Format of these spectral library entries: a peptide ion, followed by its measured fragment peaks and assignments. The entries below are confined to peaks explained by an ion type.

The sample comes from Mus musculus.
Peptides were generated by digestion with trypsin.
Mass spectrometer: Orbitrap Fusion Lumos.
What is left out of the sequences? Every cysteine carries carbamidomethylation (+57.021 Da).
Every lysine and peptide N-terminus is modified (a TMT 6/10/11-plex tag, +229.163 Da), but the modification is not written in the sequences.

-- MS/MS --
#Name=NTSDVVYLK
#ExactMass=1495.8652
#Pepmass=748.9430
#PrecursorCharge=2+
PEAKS
136.076|9 "immonium Y",
230.171|100 "cleaved tag",
316.219|7 "a1",
344.214|17 "b1",
376.277|58 "y1",
417.267|7 "a2",
445.262|7 "b2",
489.361|17 "y2",
504.299|2 "a3",
532.294|4 "b3",
629.310|2 "b4-H2O",
630.295|3 "b4-NH3",
647.322|70 "b4",
652.425|24 "y3",
718.397|5 "a5",
740.430|3 "parent-NH3++",
746.390|34 "b5",
751.493|10 "y4",
817.463|4 "a6",
845.458|27 "b6",
850.563|7 "y5",
965.589|3 "y6",
980.527|3 "a7",
1008.521|13 "b7",
1052.618|3 "y7",
1121.605|4 "b8",
1153.670|2 "y8"
Certainty: 0.99

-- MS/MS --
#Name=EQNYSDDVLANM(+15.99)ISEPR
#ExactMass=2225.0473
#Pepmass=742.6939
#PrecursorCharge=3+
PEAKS
136.076|69 "immonium Y",
158.093|10 "y1-NH3",
175.119|52 "y1",
230.171|74 "cleaved tag",
255.145|37 "y2-NH3",
272.172|93 "y2",
318.093|12 "internal SDD",
331.219|16 "a1",
359.214|15 "b1",
487.271|32 "b2",
488.248|22 "y4",
601.316|59 "b3",
736.386|16 "a4",
764.377|36 "b4",
798.412|32 "y7-CH4SO",
862.413|12 "y7",
869.451|22 "y8-CH4SO",
933.447|17 "y8",
966.437|19 "b6",
1081.464|100 "b7"
Certainty: 0.99

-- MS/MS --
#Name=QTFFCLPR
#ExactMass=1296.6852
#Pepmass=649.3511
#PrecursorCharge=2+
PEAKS
120.081|9 "immonium F",
133.043|6 "immonium C(cam)",
158.093|2 "y1-NH3",
175.119|5 "y1",
230.171|100 "cleaved tag",
255.146|11 "y2-NH3",
272.172|6 "y2",
330.235|5 "a1",
358.230|6 "b1",
368.230|1 "y3-NH3",
385.257|2 "y3",
431.282|1 "a2",
459.278|6 "b2",
545.289|1 "y4",
578.352|2 "a3",
588.336|1 "b3-H2O",
606.347|11 "b3",
692.357|2 "y5",
725.420|2 "a4",
753.415|9 "b4",
839.425|2 "y6",
885.451|4 "a5",
913.446|7 "b5",
940.472|4 "y7"
Certainty: 0.99

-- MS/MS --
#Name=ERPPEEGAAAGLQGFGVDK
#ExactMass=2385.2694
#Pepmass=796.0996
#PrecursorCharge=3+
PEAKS
120.081|23 "immonium F",
143.118|9 "internal GL-CO",
171.113|3 "internal GL",
177.103|7 "internal GF-CO",
186.088|6 "internal QG",
200.104|5 "internal GAA",
205.098|6 "internal GF",
230.171|73 "cleaved tag",
242.151|6 "internal LQ",
262.119|5 "internal GFG",
298.175|5 "b3-NH3++",
299.173|3 "internal GLQ",
324.157|4 "internal PPE",
331.219|4 "a1",
333.157|3 "internal QGF",
359.214|9 "b1",
376.277|100 "y1",
411.223|3 "b5-NH3++",
419.736|6 "b5++",
453.200|3 "internal PPEE",
473.294|21 "y2-H2O",
481.271|3 "y7-H2O++",
484.258|11 "b6++",
491.305|56 "y2",
498.289|16 "b2-NH3",
504.255|15 "b7-NH3++",
512.769|11 "b7++",
515.316|18 "b2",
539.775|4 "b8-NH3++",
548.287|29 "b8++",
583.806|39 "b9++",
590.373|16 "y3",
595.343|3 "b3-NH3",
619.325|33 "b10++",
647.395|59 "y4",
647.836|67 "b11++",
704.379|12 "b12++",
704.880|14 "b12++ isotope",
768.407|10 "b13++",
768.909|13 "b13++ isotope",
794.464|18 "y5",
810.471|3 "a5",
821.439|8 "b5-NH3",
838.465|6 "b5",
851.486|41 "y6",
939.513|3 "a6",
950.482|4 "b6-NH3",
961.530|3 "y7-H2O",
962.520|15 "y7-NH3",
967.508|7 "b6",
979.544|6 "y7",
1007.504|5 "b7-NH3",
1024.530|4 "b7",
1067.572|11 "a8",
1078.541|6 "b8-NH3",
1095.567|8 "b8",
1138.609|13 "a9",
1149.577|3 "b9-NH3",
1149.652|3 "y9",
1166.604|8 "b9",
1209.646|12 "a10",
1237.643|5 "b10",
1266.669|12 "a11",
1277.640|3 "b11-NH3",
1294.664|23 "b11",
1379.753|21 "a12",
1380.755|22 "a12 isotope",
1407.748|6 "b12",
1408.751|7 "b12 isotope"
Certainty: 0.99